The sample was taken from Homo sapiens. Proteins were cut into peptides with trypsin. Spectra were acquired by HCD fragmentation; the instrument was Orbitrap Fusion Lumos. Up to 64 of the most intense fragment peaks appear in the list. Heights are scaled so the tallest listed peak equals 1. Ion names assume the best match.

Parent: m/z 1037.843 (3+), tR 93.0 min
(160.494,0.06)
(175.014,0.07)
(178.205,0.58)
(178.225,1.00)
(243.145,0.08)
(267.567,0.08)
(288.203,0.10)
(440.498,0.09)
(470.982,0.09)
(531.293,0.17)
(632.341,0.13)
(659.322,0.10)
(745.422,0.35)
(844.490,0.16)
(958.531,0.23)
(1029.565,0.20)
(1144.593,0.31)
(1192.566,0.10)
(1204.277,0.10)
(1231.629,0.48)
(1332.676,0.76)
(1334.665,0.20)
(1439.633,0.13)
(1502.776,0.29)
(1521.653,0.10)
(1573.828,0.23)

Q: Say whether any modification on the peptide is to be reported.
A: Yes, as follows: a diglycine remnant of ubiquitin on K3 and carbamidomethylation on C10.

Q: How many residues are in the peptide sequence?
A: 27 amino acid residues.

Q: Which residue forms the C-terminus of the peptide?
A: That is arginine (R).

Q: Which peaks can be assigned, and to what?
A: y2 288.203; y4 531.293; y5 632.341; y6 745.422; y7 844.490; y8 958.531; y9 1029.565; y10 1144.593; y11 1231.629; y12 1332.676; y14 1502.776; y15 1573.828; b9 1192.566; b11 1439.633; b12-NH3 1521.653

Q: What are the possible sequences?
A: IYK[+114.0429]LNEDMAC[+57.0215]SVAGITSDANVLTNELR 99%

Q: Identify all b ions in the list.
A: b9 and b11.